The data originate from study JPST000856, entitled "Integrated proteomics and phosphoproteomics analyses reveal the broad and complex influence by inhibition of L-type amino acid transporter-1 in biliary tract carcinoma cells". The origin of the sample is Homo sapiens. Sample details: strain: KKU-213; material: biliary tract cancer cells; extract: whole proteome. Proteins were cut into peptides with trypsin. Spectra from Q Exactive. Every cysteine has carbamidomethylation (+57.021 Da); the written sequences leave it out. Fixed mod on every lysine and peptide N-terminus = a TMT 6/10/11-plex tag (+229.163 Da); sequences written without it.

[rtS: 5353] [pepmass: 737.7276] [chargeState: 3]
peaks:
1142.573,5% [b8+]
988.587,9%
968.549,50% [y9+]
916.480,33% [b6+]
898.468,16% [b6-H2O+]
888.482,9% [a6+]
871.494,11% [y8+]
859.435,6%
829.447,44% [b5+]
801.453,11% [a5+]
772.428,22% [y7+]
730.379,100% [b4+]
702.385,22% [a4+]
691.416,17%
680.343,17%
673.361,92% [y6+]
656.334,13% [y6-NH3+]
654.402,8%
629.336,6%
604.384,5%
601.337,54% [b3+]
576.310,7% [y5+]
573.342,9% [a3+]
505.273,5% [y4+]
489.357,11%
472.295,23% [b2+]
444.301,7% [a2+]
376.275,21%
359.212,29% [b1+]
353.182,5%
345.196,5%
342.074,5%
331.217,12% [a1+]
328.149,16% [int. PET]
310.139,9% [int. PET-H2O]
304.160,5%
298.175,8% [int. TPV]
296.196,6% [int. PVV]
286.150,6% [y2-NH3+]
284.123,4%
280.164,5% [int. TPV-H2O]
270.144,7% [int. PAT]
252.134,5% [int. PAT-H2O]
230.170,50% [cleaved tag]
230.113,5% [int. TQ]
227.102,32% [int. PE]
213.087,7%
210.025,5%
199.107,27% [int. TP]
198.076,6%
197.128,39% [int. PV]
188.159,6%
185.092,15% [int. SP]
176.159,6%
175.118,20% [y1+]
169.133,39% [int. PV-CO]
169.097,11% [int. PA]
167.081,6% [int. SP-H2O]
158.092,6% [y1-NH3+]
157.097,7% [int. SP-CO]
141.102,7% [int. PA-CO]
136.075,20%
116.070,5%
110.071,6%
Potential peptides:
- ELEEVSPETPVVPATTQR (prob. 99%)
Elemental formula: C93[13C]4H160N23[15N]O34 | Monoisotopic mass: 2210.1633 Da | Precursor error: -1.1 ppm | Protein match: Plectin (PLEC, Q15149) | Measured neutral mass: 2210.161 Da